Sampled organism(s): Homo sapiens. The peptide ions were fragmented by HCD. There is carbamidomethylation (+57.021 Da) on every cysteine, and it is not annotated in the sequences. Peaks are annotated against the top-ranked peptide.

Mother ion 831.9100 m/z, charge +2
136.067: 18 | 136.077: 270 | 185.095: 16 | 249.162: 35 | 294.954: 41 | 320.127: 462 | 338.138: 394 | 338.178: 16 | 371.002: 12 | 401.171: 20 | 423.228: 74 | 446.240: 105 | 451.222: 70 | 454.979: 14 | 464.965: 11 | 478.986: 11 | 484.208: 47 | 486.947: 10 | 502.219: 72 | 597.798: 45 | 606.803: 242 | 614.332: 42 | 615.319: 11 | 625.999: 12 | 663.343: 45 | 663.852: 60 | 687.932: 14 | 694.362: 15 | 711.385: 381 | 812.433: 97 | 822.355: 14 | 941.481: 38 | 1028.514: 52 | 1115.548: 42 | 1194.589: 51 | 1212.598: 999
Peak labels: [(1212.60, "y12"), (320.13, "b3-H2O"), (338.14, "b3"), (711.39, "y7"), (136.08, "imm(Y)"), (606.80, "y12²⁺"), (446.24, "y4"), (812.43, "y8"), (423.23, "a4"), (502.22, "PSSET internal"), (451.22, "b4"), (1028.51, "y10"), (1194.59, "y12-H2O"), (663.34, "y13²⁺"), (597.80, "y12-H2O²⁺"), (614.33, "y6"), (1115.55, "y11"), (941.48, "y9"), (401.17, "PSSE internal"), (185.10, "PS internal"), (694.36, "y7-NH3")]
First choice: SSYIPSSETPPAPSSR 0.99
Modified residues: none | Elemental formula: C71H111N19O27 | Calculated mass: 1661.7897 Da | Mass error: +9.5 ppm | Species: Homo sapiens | Stretches of unproven order: S1-Y3, P11-A12, P13-R16